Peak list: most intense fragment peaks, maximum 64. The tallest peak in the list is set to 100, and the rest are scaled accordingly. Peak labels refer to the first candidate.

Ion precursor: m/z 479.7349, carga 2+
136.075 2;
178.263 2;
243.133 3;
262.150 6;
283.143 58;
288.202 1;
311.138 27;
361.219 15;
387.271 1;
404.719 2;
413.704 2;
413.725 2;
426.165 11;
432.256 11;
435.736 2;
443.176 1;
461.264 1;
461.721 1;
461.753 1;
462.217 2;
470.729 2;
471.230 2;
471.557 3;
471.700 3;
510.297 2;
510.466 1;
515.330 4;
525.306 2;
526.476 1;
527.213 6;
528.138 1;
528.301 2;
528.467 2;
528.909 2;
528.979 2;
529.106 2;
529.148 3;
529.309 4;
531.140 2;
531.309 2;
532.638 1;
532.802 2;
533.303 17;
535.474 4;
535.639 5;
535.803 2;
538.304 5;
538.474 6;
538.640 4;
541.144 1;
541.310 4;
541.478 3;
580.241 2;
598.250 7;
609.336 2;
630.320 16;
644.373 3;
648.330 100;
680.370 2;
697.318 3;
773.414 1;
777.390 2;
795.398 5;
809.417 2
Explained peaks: 136.075 imm Y, 262.150 y2, 283.143 a2, 311.138 b2, 361.219 y3, 426.165 b3, 432.256 y4, 470.729 prec-H2O²⁺, 527.213 b4, 533.303 y5, 580.241 b5-H2O, 598.250 b5, 630.320 y6-H2O, 648.330 y6, 697.318 b6, 777.390 y7-H2O, 795.398 y7
Call: YFDTAVSR (confident, 99%)
Modifications: none; Elemental formula: C43H63N11O14; Share of listed intensity explained: 72%; Backbone bonds with an ion: 6 of 7; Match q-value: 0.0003; Source protein: HLA class I histocompatibility antigen, C alpha chain (HLA-C, P10321); Protein positions: 31-38; Organism: Homo sapiens; Neutral mass: 957.455 Da

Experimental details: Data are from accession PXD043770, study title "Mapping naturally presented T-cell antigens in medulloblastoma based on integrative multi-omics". Source species: Homo sapiens. The sample: material: brain tumor tissue; clinical group: medulloblastoma; extract: HLA class I immunoprecipitation (W6/32). A protease was not used on the sample before the peptides were measured. Run on Orbitrap Fusion Lumos, fragmented with CID.